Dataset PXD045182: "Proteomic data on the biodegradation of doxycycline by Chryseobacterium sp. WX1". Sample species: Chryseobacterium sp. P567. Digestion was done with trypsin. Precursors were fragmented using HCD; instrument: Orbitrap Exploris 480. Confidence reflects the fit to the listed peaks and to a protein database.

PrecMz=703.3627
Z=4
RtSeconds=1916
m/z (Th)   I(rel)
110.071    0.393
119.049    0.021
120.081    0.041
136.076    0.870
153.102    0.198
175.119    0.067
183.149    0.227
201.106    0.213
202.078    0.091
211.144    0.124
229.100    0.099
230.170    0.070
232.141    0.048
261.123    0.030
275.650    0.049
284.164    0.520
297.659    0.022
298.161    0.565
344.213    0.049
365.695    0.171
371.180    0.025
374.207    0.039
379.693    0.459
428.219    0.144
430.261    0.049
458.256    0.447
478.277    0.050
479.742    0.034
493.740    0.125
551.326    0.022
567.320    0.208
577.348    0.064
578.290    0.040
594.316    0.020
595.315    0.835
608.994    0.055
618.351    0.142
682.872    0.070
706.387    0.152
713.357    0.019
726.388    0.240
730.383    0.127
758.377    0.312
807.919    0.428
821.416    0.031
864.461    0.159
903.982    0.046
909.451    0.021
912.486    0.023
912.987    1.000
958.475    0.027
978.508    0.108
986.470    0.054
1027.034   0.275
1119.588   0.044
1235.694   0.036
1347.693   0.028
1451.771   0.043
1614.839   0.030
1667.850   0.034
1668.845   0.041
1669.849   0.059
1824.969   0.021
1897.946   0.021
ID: [+229.1629]-NNHYPMPLYSEGK[+229.1629]DEVFVGR
Confidence in the match: 99%
Mods: a TMT 6/10/11-plex tag on the N-terminus and a TMT 6/10/11-plex tag on K13 | Elemental formula: C121[13C]8H194N30[15N]2O36S | Calculated mass: 2809.4263 Da | Intensity explained: 86% | Bond coverage: 17 of 19
Interpreted peaks: 110.071 [Imm-H]; 120.081 [Imm-F]; 136.076 [Imm-Y]; 175.119 [y1]; 183.149 [int. PL-CO]; 201.106 [int. PM-CO]; 211.144 [int. PL]; 229.100 [int. PM]; 230.170 [whole tag]; 232.141 [y2]; 261.123 [int. YP]; 298.161 [b3++]; 344.213 [b1]; 371.180 [b4-NH3++]; 374.207 [int. PLY]; 379.693 [b4++]; 428.219 [b5++]; 430.261 [a2]; 458.256 [b2]; 478.277 [y4]; 493.740 [b6++]; 567.320 [a3]; 577.348 [y5]; 578.290 [b3-NH3]; 595.315 [b3]; 608.994 [y14+++]; 618.351 [y9++]; 682.872 [y10++]; 706.387 [y6]; 726.388 [y11++]; 730.383 [a4]; 758.377 [b4]; 807.919 [y12++]; 821.416 [y7]; 864.461 [y13++]; 903.982 [y14-H2O++]; 912.987 [y14++]; 958.475 [a6]; 978.508 [y15++]; 986.470 [b6]; 1027.034 [y16++]; 1235.694 [y9]; 1451.771 [y11]; 1614.839 [y12]; 1824.969 [y14]